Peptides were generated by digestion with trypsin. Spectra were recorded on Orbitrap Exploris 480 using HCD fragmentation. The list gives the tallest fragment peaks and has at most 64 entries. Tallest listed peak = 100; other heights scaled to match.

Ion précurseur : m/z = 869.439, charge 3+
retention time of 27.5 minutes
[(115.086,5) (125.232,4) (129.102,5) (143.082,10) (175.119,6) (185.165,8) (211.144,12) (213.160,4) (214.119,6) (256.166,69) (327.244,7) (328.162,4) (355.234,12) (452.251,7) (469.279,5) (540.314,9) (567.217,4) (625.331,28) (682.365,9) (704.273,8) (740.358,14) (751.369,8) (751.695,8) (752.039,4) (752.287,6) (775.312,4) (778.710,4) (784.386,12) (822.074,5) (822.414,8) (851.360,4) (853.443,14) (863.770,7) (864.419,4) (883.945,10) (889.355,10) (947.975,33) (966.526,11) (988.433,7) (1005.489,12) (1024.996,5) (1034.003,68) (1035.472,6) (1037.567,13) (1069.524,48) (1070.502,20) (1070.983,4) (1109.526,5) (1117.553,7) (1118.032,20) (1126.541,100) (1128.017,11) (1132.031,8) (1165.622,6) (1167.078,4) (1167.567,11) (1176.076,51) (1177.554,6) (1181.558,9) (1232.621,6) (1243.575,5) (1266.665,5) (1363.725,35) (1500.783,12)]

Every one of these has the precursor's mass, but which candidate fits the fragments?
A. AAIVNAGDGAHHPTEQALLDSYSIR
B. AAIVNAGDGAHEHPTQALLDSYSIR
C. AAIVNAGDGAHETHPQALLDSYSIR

It is B, AAIVNAGDGAHEHPTQALLDSYSIR. The b and y ion matches total 20 for A, 25 for B and 21 for C.

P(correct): 99%
Peak labels:
115.086 a2
143.082 b2
175.119 y1
185.165 internal IV-28
213.160 internal IV
214.119 internal VN
256.166 b3
355.234 b4
452.251 b5-17
469.279 b5
540.314 b6
625.331 y5
682.365 y12^2+
740.358 y6
751.369 b9-18
784.386 y22^3+
822.074 y23^3+
822.414 b10-18
853.443 y7
863.770 parent-17^3+
883.945 y15^2+
947.975 y17^2+
966.526 y8
1005.489 y18^2+
1024.996 y19-18^2+
1034.003 y19^2+
1037.567 y9
1069.524 y20^2+
1118.032 y21-17^2+
1126.541 y21^2+
1165.622 y10
1167.078 y22-18^2+
1167.567 y22-17^2+
1176.076 y22^2+
1232.621 y23^2+
1243.575 b13
1266.665 y11
1363.725 y12
1500.783 y13